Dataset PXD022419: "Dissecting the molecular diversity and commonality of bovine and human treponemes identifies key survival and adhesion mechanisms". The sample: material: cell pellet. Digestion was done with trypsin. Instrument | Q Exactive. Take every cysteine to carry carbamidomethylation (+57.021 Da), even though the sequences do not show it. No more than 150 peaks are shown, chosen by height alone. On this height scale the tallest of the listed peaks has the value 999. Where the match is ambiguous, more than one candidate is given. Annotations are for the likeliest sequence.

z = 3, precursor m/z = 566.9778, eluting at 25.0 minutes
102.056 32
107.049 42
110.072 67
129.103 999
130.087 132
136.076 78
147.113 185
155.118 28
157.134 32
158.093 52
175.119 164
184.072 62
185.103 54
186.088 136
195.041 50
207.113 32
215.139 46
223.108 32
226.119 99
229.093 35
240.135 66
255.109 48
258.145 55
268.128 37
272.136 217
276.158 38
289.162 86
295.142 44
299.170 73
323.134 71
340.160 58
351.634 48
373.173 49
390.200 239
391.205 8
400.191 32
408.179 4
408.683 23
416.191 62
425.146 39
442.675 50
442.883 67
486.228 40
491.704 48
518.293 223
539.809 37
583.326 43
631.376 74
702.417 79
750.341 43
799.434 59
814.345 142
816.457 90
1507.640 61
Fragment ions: 129.103: y1-H2O, 390.200: y3, 518.293: y4, 147.113: y1, 130.087: y1-NH3, 816.457: y7, 702.417: y6, 631.376: y5, 299.170: int LAN, 799.434: y7-NH3, 340.160: b3-NH3, 258.145: y2-H2O, 373.173: y3-NH3, 486.228: b4, 276.158: y2, 229.093: b2, 102.056: imm(E), 391.205: y3 iso1
Sequence: NNKELANVNAIKNEK
Probability correct: 0.99
Theoretical neutral mass: 1697.9060 Da | Mass error: +3.2 ppm | Bond coverage: 9 of 14 | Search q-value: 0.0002 | Neutral mass: 1697.912 Da | Order not fixed by the main ion series: K3-E4, L5-V8